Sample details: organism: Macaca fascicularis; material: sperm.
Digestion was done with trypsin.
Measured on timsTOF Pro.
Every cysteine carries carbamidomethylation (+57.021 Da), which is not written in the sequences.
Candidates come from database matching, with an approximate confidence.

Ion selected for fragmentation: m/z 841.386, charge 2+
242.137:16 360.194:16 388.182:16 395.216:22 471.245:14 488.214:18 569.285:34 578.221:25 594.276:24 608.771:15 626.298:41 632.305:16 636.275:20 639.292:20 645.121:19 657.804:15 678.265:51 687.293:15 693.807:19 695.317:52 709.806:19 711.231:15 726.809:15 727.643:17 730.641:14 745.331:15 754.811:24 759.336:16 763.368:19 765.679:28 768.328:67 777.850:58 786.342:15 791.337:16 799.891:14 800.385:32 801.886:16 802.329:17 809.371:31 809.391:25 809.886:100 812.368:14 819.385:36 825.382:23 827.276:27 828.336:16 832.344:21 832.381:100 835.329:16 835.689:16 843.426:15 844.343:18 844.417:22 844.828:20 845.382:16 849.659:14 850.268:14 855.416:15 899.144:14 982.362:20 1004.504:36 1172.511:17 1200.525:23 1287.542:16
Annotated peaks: 395.216 = y3, 569.285 = y5, 626.298 = y6, 678.265 = b6, 759.336 = b14-H2O²⁺, 763.368 = y7, 768.328 = b14²⁺, 791.337 = b7, 809.391 = prec-CH4SO²⁺, 832.381 = prec-H2O²⁺, 1004.504 = y9, 1200.525 = b11, 1287.542 = b12
Rank 1: KGETM[+15.9949]DLQHGSSFTK (prob. 55%)